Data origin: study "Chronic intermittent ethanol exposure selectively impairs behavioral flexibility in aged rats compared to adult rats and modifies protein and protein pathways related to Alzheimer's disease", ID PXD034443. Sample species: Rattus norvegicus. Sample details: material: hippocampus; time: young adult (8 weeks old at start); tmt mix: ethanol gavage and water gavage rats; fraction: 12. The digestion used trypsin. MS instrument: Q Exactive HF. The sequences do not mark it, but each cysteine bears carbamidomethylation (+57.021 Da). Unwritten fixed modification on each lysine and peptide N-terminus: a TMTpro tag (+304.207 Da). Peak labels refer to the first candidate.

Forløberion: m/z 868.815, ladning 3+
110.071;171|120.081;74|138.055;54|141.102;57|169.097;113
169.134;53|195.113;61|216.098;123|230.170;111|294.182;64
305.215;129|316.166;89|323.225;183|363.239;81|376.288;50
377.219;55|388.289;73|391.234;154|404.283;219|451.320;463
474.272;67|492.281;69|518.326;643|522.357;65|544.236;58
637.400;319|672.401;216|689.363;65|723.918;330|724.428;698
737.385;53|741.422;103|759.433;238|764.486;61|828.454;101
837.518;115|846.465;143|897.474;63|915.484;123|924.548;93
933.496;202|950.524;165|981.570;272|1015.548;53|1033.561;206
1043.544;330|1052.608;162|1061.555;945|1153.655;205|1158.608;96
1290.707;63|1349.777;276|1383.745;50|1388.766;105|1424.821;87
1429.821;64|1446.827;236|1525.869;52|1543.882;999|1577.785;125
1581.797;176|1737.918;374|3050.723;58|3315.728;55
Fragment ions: 451.320 y1 +K | 637.400 y2 +W | 724.428 y3 +S | 837.518 y4 +L | 924.548 y5 +S | 981.570 y6 +G | 1052.608 y7 +A | 1153.655 y8 +T | 1349.777 y10 +PV | 1446.827 y11 +P | 723.918 y11²⁺ | 1543.882 y12 +P | 404.283 b1 +V | 518.326 b2 +N | 672.401 b4 +PG | 759.433 b5 +S | 846.465 b6 +S | 933.496 b7 +S | 1061.555 b8 +Q | 1158.608 b9 +P | 1525.869 y12-H2O | 741.422 b5-H2O | 828.454 b6-H2O | 915.484 b7-H2O | 1043.544 b8-H2O | 376.288 a1 | 1033.561 a8 | 195.113 int. PP | 216.098 int. SQ | 294.182 int. PPV | 391.234 int. PPPV | 492.281 int. PPPVT | 544.236 int. PGSSSQ | 305.215 intact tag
Suggested sequence: VNPGSSSQPPPVTAGSLSWK
Assignment confidence: 99%
Lower-ranked matches: nothing close
Chemical formula: C104[13C]14H188N26[15N]4O35
Intensity explained: 75%
Bond coverage: 17 of 19
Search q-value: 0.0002
Protein match: LIM domain only 4 (Lmo4, A0ABK0LM80)
Protein positions: 2-21